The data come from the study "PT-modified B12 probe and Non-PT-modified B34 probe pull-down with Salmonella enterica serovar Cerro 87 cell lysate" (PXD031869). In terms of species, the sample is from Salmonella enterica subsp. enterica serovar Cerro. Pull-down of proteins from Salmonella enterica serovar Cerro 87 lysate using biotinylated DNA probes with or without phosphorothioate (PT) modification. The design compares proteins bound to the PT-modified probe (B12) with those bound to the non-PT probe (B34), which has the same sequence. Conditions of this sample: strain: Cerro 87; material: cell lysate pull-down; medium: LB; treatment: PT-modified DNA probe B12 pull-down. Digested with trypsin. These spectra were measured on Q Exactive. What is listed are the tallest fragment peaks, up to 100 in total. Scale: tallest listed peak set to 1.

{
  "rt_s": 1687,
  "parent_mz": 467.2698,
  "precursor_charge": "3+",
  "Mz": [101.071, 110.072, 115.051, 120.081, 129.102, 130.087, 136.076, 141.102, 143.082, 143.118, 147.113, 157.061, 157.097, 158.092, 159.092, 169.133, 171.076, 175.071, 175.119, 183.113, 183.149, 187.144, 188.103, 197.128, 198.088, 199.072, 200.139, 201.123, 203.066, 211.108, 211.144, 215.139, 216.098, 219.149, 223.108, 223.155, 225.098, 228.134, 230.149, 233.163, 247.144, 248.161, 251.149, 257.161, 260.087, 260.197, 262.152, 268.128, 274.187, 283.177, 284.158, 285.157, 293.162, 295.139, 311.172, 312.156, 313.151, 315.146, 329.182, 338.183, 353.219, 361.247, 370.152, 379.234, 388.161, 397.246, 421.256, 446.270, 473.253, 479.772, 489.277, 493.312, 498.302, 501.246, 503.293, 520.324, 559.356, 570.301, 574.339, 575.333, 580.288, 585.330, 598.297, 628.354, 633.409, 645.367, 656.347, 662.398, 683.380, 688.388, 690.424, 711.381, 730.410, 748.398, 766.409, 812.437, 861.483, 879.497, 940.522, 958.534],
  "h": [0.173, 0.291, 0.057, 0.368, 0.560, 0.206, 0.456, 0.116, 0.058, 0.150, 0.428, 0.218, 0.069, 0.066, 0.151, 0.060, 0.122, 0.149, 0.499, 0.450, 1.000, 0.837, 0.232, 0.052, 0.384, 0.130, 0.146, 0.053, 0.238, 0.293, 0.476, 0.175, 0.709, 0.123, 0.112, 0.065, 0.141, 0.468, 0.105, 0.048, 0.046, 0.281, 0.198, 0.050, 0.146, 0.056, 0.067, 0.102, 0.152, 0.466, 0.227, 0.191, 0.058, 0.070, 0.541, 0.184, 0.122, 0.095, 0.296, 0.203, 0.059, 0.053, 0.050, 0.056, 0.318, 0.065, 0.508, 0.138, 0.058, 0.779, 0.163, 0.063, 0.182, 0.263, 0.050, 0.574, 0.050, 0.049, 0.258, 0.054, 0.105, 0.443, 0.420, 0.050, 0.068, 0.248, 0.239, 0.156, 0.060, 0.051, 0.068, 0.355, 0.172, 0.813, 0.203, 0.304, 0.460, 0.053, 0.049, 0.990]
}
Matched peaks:
147.113 → y1+ +K
248.161 → y2+ +T
361.247 → y3+ +I
498.302 → y4+ +H
585.330 → y5+ +S
748.398 → y6+ +Y
861.483 → y7+ +L
958.534 → y8+ +P
479.772 → y8++
228.134 → b2+ +IN
329.182 → b3+ +T
129.102 → y1-H2O+
130.087 → y1-NH3+
230.149 → y2-H2O+
940.522 → y8-H2O+
211.108 → b2-NH3+
311.172 → b3-H2O+
312.156 → b3-NH3+
200.139 → a2+
338.183 → int. SHI
370.152 → int. YSH-H2O
388.161 → int. YSH
501.246 → int. LYSH
598.297 → int. PLYSH
711.381 → int. PLYSHI
110.072 → imm(H)
136.076 → imm(Y)
Matches:
* INTLPLYSHITK | high, 99%
Modifications: none | Chemical formula: C65H106N16O18 | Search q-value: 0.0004 | Observed mass: 1398.788 Da